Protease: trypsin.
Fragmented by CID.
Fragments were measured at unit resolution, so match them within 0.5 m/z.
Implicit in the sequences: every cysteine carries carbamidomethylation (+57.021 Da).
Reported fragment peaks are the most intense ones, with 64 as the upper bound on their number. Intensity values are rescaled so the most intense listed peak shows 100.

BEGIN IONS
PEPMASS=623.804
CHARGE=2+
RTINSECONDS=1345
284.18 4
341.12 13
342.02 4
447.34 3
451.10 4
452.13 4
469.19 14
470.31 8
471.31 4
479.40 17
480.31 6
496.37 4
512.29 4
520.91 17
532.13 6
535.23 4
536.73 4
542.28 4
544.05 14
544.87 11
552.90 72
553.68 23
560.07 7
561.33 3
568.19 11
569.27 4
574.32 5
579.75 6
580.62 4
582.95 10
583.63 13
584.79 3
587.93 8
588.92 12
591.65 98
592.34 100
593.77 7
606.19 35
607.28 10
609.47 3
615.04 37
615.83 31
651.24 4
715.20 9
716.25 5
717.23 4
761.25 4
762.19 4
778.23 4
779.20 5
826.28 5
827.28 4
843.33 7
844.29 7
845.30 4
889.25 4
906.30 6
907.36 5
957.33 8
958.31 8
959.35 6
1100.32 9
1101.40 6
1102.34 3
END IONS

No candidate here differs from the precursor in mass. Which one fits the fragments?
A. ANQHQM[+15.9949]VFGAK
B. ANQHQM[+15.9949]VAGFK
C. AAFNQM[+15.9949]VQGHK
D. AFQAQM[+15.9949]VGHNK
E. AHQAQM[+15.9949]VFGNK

Option C. The counts of b and y ions that match are 5 for A, 5 for B, 14 for C, 3 for D and 4 for E.

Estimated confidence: 0.99
Fragment assignments:
284.18 → y2
341.12 → y3
451.10 → y4-H2O
469.19 → y4
479.40 → y8++
532.13 → b5
552.90 → y9++
568.19 → y5
569.27 → y5 isotope
615.04 → prec-H2O++
715.20 → y6
716.25 → y6 isotope
761.25 → b7-NH3
778.23 → b7
826.28 → y7-NH3
843.33 → y7
889.25 → b8-NH3
906.30 → b8
957.33 → y8
1100.32 → b10
1101.40 → b10 isotope